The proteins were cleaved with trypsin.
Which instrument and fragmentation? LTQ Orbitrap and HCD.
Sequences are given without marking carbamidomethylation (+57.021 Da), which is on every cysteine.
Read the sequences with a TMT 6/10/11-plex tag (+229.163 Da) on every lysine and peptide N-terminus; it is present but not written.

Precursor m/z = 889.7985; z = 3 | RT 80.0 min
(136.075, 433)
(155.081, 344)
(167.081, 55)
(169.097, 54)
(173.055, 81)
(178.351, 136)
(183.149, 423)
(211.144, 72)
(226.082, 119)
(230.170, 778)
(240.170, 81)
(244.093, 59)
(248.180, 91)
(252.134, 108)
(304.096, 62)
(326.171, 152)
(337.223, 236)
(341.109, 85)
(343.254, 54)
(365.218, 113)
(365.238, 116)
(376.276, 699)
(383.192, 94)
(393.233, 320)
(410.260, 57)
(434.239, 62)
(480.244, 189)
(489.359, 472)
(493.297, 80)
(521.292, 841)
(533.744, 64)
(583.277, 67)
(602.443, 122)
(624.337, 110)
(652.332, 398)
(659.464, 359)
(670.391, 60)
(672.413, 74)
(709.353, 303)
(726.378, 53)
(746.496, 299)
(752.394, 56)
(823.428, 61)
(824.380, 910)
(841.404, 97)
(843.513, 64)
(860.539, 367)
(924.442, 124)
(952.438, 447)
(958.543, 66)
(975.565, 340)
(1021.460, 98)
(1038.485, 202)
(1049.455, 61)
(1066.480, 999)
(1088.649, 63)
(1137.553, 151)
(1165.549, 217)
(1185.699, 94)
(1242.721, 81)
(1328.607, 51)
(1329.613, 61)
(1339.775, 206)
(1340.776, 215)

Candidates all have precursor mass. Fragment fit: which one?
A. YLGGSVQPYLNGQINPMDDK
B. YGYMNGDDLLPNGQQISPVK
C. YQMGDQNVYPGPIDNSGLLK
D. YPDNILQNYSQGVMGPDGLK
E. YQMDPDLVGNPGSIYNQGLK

Chosen: C (YQMGDQNVYPGPIDNSGLLK). The matched b and y ions number 2 for A, 2 for B, 21 for C, 3 for D and 5 for E.

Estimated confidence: high, 99%
Labelled peaks:
Imm-Y 136.08
internal PG 155.08
internal GD 173.06
internal PI-CO 183.15
internal PI 211.14
cleaved tag 230.17
internal DQ 244.09
internal PGP 252.13
internal MGD 304.10
internal PID 326.17
internal PGPI 365.22
a1 365.24
y1 376.28
internal GPID 383.19
b1 393.23
internal PGPID 480.24
y2 489.36
a2 493.30
b2 521.29
y3 602.44
a3 624.34
b3 652.33
y4 659.46
y11++ 670.39
b4 709.35
y5 746.50
b5 824.38
y6-NH3 843.51
y6 860.54
a6 924.44
b6 952.44
y7-NH3 958.54
y7 975.57
a7 1038.49
b7-NH3 1049.46
b7 1066.48
y8 1088.65
a8 1137.55
b8 1165.55
y9 1185.70
y10 1242.72
b9 1328.61
b9 M+1 1329.61
y11 1339.78
y11 M+1 1340.78